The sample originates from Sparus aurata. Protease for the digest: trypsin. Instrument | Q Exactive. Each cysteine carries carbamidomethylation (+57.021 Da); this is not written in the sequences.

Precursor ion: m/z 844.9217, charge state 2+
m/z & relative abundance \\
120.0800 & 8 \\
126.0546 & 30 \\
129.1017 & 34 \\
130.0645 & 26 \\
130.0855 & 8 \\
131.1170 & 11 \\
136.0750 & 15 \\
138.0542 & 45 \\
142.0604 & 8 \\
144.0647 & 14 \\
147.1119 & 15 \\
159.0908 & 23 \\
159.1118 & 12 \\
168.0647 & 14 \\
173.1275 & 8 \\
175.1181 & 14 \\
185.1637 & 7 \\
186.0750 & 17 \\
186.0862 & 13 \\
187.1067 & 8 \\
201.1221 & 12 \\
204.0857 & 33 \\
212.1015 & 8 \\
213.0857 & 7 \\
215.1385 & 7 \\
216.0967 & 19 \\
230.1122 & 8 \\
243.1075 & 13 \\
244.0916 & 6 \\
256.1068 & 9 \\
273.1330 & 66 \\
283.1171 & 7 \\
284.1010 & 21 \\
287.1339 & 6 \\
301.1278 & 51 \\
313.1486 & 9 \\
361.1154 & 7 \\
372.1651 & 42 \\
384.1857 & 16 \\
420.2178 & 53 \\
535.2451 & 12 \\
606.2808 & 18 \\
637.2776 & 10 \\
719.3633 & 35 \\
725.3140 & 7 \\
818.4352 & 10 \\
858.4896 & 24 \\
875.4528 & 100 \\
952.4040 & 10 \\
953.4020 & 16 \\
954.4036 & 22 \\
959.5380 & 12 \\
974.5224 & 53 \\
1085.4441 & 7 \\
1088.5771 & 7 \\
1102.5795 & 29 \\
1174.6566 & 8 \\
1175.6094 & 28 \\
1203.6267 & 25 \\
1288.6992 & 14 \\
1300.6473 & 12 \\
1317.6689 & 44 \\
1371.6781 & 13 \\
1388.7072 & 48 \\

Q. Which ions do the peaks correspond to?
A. 159.0908 immonium W; 175.1181 y1; 186.0862 int AN; 212.1015 int TQ-18; 216.0967 int NT; 230.1122 int TQ; 244.0916 int ADG; 273.1330 a2; 283.1171 b2-18; 284.1010 b2-17; 287.1339 int ANT; 301.1278 b2; 372.1651 b3; 420.2178 y4; 535.2451 y5; 606.2808 y6; 719.3633 y7; 818.4352 y8; 875.4528 y9; 974.5224 y10; 1102.5795 y11; 1203.6267 y12; 1300.6473 y13-17; 1317.6689 y13; 1371.6781 y14-17; 1388.7072 y14

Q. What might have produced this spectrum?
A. NWANTQVGVLADGTSR [0.99]

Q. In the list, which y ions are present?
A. y1, y4, y5, y6, y7, y8, y9, y10, y11, y12, y13 and y14.

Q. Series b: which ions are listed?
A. b2 and b3.